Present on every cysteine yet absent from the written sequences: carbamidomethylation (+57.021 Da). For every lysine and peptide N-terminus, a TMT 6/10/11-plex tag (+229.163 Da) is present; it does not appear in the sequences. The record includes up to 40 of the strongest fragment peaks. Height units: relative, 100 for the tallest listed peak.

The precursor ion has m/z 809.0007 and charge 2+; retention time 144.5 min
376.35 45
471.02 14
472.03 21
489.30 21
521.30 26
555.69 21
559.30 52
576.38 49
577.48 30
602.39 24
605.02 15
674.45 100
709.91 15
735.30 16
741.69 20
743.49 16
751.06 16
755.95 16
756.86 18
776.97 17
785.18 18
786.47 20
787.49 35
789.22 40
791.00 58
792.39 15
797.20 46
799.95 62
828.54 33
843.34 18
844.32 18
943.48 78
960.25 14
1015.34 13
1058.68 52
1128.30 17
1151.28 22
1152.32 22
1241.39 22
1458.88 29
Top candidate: TLDN[Deamidated]DILLIK - 0.95
Modifications: deamidation on N4 | Elemental formula: C68[13C]8H131N13[15N]2O22 | Theoretical neutral mass: 1615.9802 Da | Error: +4.1 ppm | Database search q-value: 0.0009
Peak identities:
ion	m/z
y1	376.35
y2	489.30
y3	602.39
y5	828.54
y6	943.48
y7	1058.68
b3	559.30
b4	674.45
b5	789.22
b7	1015.34
precursor-H2O^2+	799.95

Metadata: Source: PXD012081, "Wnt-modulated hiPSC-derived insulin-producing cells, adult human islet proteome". The sample originates from Homo sapiens. Conditions of this sample: run type: fraction series; material: hiPSC-derived pancreatic endocrine cells and adult pancreatic islets (mixed in TMT pool); extract: basic pH reversed-phase peptide fraction. The digest was prepared with trypsin. Spectra were acquired by CID fragmentation; the instrument was Orbitrap Fusion. Fragments were measured at unit resolution, so match them within 0.5 m/z.